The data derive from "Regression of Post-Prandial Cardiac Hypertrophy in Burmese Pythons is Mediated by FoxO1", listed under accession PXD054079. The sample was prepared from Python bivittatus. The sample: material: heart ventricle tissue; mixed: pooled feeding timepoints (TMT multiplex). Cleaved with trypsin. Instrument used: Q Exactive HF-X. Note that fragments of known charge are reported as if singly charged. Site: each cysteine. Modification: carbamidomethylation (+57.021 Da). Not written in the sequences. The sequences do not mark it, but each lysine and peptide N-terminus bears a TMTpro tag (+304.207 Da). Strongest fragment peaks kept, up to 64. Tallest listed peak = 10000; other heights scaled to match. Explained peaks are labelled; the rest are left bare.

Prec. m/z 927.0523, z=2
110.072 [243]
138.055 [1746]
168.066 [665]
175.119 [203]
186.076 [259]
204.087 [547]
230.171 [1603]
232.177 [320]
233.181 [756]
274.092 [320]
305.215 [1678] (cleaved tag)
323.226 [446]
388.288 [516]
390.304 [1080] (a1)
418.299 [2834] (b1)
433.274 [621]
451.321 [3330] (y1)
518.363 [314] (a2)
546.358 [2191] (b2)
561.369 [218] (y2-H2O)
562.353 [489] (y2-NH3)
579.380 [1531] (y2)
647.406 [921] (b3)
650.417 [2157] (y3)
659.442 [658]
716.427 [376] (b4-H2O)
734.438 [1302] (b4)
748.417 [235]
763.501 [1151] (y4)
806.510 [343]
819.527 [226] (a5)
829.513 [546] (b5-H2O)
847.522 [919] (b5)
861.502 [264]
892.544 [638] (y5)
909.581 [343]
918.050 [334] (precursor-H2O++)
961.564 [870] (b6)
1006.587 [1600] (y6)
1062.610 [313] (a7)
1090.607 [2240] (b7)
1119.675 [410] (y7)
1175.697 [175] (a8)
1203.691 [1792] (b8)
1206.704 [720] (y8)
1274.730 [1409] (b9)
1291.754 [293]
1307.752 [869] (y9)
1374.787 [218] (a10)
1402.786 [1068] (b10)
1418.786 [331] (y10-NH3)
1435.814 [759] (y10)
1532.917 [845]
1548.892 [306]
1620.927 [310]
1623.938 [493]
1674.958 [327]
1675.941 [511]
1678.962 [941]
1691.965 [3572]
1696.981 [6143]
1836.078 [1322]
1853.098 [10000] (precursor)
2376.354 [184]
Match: LQTSINELAQK 99%
Modifications: only the fixed ones | Molecular formula: C69[13C]14H143N17[15N]4O25 | Theoretical neutral mass: 1852.0915 Da | Error: -0.8 ppm | Backbone bonds with an ion: 10 of 10 | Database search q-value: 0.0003 | Species: Python bivittatus